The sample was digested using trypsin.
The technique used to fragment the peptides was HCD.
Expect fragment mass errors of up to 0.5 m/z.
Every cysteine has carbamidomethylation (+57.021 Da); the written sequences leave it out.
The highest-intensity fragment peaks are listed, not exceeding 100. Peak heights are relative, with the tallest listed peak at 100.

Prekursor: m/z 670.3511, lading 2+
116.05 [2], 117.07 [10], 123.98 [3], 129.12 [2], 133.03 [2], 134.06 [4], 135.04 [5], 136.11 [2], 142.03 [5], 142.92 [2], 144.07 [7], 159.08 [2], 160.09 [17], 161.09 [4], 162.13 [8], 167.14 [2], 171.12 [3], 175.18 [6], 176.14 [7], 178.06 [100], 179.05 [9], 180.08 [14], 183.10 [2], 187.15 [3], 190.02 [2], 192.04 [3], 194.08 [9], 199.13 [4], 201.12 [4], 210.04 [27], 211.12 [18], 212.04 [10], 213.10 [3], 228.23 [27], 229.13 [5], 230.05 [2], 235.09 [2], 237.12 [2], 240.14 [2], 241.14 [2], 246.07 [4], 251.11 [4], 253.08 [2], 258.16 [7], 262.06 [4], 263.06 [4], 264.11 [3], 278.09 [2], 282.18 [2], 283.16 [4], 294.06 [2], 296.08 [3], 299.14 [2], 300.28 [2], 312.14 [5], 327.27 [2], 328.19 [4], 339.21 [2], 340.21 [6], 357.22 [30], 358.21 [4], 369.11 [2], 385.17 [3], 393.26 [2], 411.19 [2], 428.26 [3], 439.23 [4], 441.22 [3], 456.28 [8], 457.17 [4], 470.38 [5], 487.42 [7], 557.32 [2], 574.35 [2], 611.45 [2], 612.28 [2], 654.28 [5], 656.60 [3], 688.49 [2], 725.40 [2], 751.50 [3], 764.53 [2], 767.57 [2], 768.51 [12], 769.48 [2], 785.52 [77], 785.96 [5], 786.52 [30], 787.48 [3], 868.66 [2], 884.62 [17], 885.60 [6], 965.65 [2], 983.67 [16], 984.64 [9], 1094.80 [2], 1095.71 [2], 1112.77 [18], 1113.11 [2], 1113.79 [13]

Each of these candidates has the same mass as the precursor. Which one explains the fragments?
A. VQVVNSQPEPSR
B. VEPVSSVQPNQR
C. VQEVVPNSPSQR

Answer C: VQEVVPNSPSQR.

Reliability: high, 99%
Assignments:
| m/z | ion |
|---|---|
| 175.18 | y1+ |
| 487.42 | y4+ |
| 574.35 | y5+ |
| 688.49 | y6+ |
| 785.52 | y7+ |
| 884.62 | y8+ |
| 983.67 | y9+ |
| 1112.77 | y10+ |
| 228.23 | b2+ |
| 357.22 | b3+ |
| 456.28 | b4+ |
| 470.38 | y4-NH3+ |
| 767.57 | y7-H2O+ |
| 768.51 | y7-NH3+ |
| 965.65 | y9-H2O+ |
| 339.21 | b3-H2O+ |
| 340.21 | b3-NH3+ |
| 358.21 | b3+ M+1 |
| 769.48 | y7-NH3+ M+1 |
| 885.60 | y8+ M+1 |
| 984.64 | y9+ M+1 |